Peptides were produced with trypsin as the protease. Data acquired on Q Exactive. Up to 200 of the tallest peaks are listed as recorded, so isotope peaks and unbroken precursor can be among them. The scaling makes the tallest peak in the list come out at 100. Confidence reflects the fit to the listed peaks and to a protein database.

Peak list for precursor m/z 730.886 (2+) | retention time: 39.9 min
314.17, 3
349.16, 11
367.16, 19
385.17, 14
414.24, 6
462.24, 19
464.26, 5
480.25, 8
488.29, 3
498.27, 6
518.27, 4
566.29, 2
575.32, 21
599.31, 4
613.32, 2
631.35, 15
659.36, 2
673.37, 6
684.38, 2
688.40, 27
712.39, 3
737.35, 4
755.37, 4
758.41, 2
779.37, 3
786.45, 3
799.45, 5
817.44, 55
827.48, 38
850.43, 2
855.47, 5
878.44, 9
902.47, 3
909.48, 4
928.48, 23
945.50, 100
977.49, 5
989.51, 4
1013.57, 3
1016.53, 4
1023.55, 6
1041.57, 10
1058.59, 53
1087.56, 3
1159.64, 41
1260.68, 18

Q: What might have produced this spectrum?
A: EATTLQELLEASR
Estimated probability: 99%

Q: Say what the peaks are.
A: 575.32 y5+; 688.40 y6+ +L; 817.44 y7+ +E; 945.50 y8+ +Q; 1058.59 y9+ +L; 1159.64 y10+ +T; 1260.68 y11+ +T; 928.48 y8-NH3+; 1041.57 y9-NH3+; 385.17 b4-H2O+; 314.17 int(LEA)

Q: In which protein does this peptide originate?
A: Outer membrane OMP85 family protein (F9F8.12, Q9SRL6), residues 104 to 116 (shared; other genes: 3).

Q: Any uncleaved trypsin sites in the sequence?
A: No missed cleavages.

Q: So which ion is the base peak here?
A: At m/z 945.50: y8+, corresponding to the last 8 residues (QELLEASR), charge 1+.